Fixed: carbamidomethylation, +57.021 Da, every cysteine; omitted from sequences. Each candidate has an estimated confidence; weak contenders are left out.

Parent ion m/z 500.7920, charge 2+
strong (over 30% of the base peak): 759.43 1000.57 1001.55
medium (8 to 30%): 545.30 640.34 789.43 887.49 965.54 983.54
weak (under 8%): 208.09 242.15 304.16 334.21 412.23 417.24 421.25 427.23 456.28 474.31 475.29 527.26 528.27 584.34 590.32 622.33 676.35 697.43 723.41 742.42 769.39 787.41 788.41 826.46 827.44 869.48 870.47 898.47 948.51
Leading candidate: LQK(hib)QIER, 0.80
Neutral mass: 999.569 Da
Peak annotations: 304.16 y2 +ER | 417.24 y3 +I | 545.30 y4 +Q | 759.43 y5 +K(hib) | 887.49 y6 +Q | 242.15 b2 +LQ | 456.28 b3 +K(hib) | 584.34 b4 +Q | 697.43 b5 +I | 826.46 b6 +E | 528.27 y4-NH3 | 869.48 y6-H2O | 870.47 y6-NH3 | 1000.57 p

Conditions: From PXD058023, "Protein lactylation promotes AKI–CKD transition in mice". The specimen is from Mus musculus. Experimental condition: material: kidney. The peptides result from digestion with trypsin. Recorded on timsTOF Pro. Fragment m/z values are singly charged equivalents where a charge could be assigned, and as recorded otherwise.